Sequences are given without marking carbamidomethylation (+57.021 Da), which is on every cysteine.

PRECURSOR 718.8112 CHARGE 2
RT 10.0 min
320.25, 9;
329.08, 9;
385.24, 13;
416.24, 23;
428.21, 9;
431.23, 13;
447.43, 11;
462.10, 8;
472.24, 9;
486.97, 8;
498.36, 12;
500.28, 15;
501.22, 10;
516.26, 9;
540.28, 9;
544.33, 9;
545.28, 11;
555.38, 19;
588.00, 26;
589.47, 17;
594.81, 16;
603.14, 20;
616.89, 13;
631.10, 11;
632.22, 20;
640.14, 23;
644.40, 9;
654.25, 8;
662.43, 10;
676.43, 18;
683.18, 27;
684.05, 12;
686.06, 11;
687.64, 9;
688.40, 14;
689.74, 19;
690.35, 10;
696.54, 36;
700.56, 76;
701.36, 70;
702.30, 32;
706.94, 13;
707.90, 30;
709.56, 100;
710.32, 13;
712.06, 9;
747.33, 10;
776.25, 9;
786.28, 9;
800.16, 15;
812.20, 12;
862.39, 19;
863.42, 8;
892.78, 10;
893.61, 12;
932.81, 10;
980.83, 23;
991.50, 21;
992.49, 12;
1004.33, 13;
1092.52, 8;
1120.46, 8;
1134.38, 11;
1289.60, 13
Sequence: ASGTEEDDSELQR
Match probability: 99%
PTMs: none
Formula: C55H89N17O28
Monoisotopic mass: 1435.6063 Da
Share of listed intensity explained: 24%
Backbone bonds with an ion: 8 of 12
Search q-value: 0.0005
Observed mass: 1435.608 Da
Assignments: 416.24 is y3, 428.21 is b5-H2O, 545.28 is y4, 632.22 is y5, 690.35 is b7, 709.56 is precursor-H2O²⁺, 747.33 is y6, 862.39 is y7, 863.42 is y7 13C, 991.50 is y8, 992.49 is y8 13C, 1120.46 is y9, 1134.38 is b11

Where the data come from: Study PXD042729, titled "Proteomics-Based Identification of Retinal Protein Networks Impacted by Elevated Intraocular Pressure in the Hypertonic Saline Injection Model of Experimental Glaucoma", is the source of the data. The sample is from Rattus norvegicus. The peptides result from digestion with trypsin. Tandem mass spectra were obtained on LTQ Orbitrap Velos. Fragment m/z values are accurate only to about 0.5.